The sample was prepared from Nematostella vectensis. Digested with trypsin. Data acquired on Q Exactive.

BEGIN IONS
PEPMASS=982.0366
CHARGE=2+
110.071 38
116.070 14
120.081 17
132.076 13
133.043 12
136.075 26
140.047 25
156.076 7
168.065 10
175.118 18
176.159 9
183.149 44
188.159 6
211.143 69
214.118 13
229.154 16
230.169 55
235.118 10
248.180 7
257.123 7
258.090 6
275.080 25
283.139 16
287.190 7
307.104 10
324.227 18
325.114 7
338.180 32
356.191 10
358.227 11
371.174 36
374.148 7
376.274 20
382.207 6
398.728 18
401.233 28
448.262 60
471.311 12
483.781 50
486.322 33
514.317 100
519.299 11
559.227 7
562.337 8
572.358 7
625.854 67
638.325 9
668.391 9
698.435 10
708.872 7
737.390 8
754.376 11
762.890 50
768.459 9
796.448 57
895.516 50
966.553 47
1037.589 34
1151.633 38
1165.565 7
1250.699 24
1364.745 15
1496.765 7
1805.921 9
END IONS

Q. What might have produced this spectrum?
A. (tmt)-GNIPGQVAANVNC(cam)PLLP
Posterior probability: 0.99
Competing matches: none close

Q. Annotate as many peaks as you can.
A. 514.317 b3 | 211.143 y2-H2O | 796.448 b6 | 230.169 tag ion | 895.516 b7 | 966.553 b8 | 1151.633 b10 | 371.174 C(cam)PL internal | 1037.589 b9 | 486.322 a3 | 401.233 b2 | 1250.699 b11 | 324.227 y3-H2O | 229.154 y2 | 283.139 PGQ internal | 1364.745 b12 | 116.070 y1 | 133.043 imm. C(cam) | 356.191 GQVA internal | 768.459 a6 | 668.391 b5 | 287.190 b1 | 374.148 VNC(cam) internal | 257.123 AAN internal | 382.207 NIPG internal

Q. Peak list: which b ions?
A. b1, b2, b3, b5, b6, b7, b8, b9, b10, b11 and b12.

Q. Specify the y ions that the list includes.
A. y1 and y2.

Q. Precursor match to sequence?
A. The calculated m/z is 982.0353, so the error is +1.4 ppm.

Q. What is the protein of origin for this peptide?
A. SCP domain-containing protein (NEMVEDRAFT_v1g188590, A7SDQ2), residues 114 to 130.